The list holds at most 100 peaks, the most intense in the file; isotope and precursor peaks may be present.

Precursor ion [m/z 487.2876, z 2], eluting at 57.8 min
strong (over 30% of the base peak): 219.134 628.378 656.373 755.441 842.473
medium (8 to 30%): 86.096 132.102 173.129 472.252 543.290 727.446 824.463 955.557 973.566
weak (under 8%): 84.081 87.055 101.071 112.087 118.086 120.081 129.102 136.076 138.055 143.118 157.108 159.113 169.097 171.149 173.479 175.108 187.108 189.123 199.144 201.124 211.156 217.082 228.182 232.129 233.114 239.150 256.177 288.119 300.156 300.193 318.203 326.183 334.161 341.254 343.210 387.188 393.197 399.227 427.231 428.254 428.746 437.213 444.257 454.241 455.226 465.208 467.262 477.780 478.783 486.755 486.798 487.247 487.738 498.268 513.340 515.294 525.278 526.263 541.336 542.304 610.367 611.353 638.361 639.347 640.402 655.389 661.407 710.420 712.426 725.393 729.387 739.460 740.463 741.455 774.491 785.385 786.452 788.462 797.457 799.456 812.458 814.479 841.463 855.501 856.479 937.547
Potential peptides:
1. RVSEAIVSI [99%]
Mods: none; Elemental formula: C42H76N12O14; Precursor mass error: +0.3 ppm; Intensity explained: 84%; Cleavages seen: 7 of 8; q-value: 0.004; From protein: ATP-binding cassette sub-family C member 4 (ABCC4, O15439); Location: 375-383; Observed mass: 972.561 Da; Stretches of unproven order: R1-V2
Fragment ions: 86.10 -> imm(L/I); 112.09 -> imm(R-NH3); 132.10 -> y1; 159.11 -> internal VS-CO; 169.10 -> internal VS-H2O; 187.11 -> internal VS; 201.12 -> y2-H2O; 217.08 -> internal SE; 219.13 -> y2; 228.18 -> a2; 239.15 -> b2-NH3; 256.18 -> b2; 288.12 -> internal SEA; 300.19 -> y3-H2O; 318.20 -> y3; 326.18 -> b3-NH3; 343.21 -> b3; 387.19 -> internal VSEA; 444.26 -> a4; 454.24 -> b4-H2O; 455.23 -> b4-NH3; 472.25 -> b4; 515.29 -> a5; 525.28 -> b5-H2O; 526.26 -> b5-NH3; 543.29 -> b5; 628.38 -> a6; 638.36 -> b6-H2O; 639.35 -> b6-NH3; 656.37 -> b6; 727.45 -> a7; 755.44 -> b7; 799.46 -> y8-H2O; 814.48 -> a8; 824.46 -> b8-H2O; 842.47 -> b8; 973.57 -> p

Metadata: Species sampled: Homo sapiens. Sample details: run type: fraction series; strain: SK-N-MC expressing HLA-A*02:01; material: cells; health: Ewing sarcoma; treatment: untreated; extract: HLA class I peptides (bb7.2 immunoprecipitation); fraction: 10. Which protease was used? None; the peptides were measured undigested. Spectrometer: Orbitrap Fusion.